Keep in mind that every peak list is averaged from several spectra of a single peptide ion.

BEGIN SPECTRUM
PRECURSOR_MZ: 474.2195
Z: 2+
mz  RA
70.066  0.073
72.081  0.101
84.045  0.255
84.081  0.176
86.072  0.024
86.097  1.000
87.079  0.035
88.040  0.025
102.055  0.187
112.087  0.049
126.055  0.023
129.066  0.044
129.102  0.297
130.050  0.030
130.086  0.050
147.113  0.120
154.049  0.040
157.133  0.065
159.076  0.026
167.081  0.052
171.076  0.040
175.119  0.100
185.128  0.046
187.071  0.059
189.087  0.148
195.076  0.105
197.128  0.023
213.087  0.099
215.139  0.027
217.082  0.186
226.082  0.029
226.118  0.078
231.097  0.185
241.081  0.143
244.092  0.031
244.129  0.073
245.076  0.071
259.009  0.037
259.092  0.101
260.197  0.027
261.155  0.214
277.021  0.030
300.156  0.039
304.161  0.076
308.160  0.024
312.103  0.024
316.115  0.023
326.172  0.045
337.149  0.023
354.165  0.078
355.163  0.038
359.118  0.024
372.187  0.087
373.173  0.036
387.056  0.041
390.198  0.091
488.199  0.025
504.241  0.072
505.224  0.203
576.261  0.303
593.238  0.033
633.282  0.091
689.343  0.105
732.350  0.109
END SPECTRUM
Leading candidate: EELADENK - 0.99
Molecular formula: C38H62N10O18
Calculated monoisotopic mass: 946.4244 Da
Intensity explained: 72%
From protein: Caveolae-associated protein 2 (Cavin2, Q63918)
Location: 184-191
Protein's organism: Mus musculus
Order not shown by the fragments: none
Identified fragments: 147.113 (y1); 261.155 (y2); 390.198 (y3); 505.224 (y4); 576.261 (y5); 689.343 (y6); 259.092 (b2); 129.102 (y1-H2O); 130.086 (y1-NH3); 244.129 (y2-NH3); 372.187 (y3-H2O); 373.173 (y3-NH3); 488.199 (y4-NH3); 241.081 (b2-H2O); 354.165 (b3-H2O); 102.055 (a1); 231.097 (a2); 157.133 (int LA-CO); 159.076 (int AD-CO); 185.128 (int LA); 187.071 (int AD); 217.082 (int DE-CO); 226.082 (int EN-H2O); 244.092 (int EN); 245.076 (int DE); 300.156 (int LAD); 316.115 (int ADE); 359.118 (int DEN); 84.045 (imm. E-H2O); 84.081 (imm. K-NH3); 86.097 (imm. L/I); 88.040 (imm. D); 355.163 (b3-H2O isotope)

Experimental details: Sampled organism(s): Mus musculus. Fragmentation by HCD.